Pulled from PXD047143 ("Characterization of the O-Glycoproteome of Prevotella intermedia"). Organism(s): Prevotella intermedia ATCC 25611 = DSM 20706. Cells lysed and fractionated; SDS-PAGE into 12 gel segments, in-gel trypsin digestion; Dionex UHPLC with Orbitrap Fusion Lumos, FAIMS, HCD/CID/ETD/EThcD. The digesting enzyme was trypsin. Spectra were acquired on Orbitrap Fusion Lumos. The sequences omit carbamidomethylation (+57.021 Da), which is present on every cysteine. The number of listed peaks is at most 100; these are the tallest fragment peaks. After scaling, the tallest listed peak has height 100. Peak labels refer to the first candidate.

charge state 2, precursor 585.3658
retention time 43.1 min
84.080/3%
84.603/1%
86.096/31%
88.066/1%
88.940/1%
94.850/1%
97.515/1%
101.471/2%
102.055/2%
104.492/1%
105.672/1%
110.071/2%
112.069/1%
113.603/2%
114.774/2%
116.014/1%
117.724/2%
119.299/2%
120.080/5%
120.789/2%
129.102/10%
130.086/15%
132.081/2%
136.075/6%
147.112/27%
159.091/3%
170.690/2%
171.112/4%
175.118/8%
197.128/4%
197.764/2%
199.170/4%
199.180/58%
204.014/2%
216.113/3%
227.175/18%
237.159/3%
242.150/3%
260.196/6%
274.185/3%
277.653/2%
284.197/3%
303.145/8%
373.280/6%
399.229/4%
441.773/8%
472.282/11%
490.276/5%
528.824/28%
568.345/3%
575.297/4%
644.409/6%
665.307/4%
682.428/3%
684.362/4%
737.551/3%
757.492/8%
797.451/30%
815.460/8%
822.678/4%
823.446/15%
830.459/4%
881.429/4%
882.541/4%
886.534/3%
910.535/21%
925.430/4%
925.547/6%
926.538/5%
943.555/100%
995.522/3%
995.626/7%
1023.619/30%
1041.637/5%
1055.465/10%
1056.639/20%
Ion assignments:
84.08: immonium K-17
86.10: immonium L/I
102.06: immonium E
129.10: y1-18
130.09: y1-17
147.11: y1
171.11: internal LG
199.18: a2
227.18: b2
260.20: y2
284.20: b3
373.28: y3
399.23: b7^2
472.28: y8^2
528.82: y9^2
644.41: y5
682.43: b6
757.49: y6
797.45: b7
882.54: a8
886.53: y7
910.54: b8
925.55: y8-18
926.54: y8-17
943.56: y8
995.63: a9
1023.62: b9
1056.64: y9
Putative IDs:
1. LLGEIRDLLK (very strong, 99%)
Modified residues: none
Molecular formula: C53H96N14O15
Theoretical neutral mass: 1168.7180 Da
Mass error: -0.8 ppm
Matched intensity: 73%
Backbone bonds with an ion: 9 of 9
Protein: Large-conductance mechanosensitive channel (mscL, A0A2M8TTU9)
Location: 115-124
Precursor neutral mass: 1168.717 Da
Order not shown by the fragments: none